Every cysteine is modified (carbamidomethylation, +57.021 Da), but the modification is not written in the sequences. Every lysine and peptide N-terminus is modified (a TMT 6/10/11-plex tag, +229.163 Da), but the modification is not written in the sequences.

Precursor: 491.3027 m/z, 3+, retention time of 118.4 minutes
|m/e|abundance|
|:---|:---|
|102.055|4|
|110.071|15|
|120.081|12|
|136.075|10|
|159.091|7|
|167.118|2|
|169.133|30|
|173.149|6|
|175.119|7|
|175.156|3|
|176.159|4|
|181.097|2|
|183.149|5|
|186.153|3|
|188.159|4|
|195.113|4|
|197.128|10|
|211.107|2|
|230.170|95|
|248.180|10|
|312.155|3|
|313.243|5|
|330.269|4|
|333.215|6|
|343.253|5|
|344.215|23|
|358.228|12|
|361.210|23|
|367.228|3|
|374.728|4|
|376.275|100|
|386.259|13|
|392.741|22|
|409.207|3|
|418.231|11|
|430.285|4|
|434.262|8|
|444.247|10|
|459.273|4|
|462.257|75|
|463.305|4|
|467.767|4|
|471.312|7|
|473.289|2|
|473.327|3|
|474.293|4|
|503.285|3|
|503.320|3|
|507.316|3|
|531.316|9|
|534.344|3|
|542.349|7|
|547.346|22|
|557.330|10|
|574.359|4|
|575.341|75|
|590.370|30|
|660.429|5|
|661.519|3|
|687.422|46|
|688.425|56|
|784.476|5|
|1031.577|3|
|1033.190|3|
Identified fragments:
376.275,y1
590.370,y3
687.422,y4
344.215,y4 2+
784.476,y5
392.741,y5 2+
361.210,b1
462.257,b2
575.341,b3
688.425,b4
473.289,y2-H2O
444.247,b2-H2O
557.330,b3-H2O
333.215,a1
434.262,a2
547.346,a3
660.429,a4
167.118,PP-CO internal
169.133,PV-CO internal
195.113,PP internal
197.128,PV internal
312.155,PVD internal
409.207,PPVD internal
230.170,intact tag
Likeliest peptide: MTILPPVDK
P(correct): 0.99
Runners-up: none
Formula: C62[13C]8H120N12[15N]2O17S
Monoisotopic mass: 1470.8886 Da
Error: -1.6 ppm
Share of listed intensity explained: 75%
Species: Mus musculus
Precursor neutral mass: 1470.886 Da
Stretches of unproven order: V7-D8

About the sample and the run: Source species: Mus musculus. Sample conditions: material: primary lung fibroblasts; tmt channels: control, hypoosmotic, hyperosmotic, low temperature, high temperature (duplicates) mixed in one run. The digestion used trypsin. Setup: Q Exactive, HCD.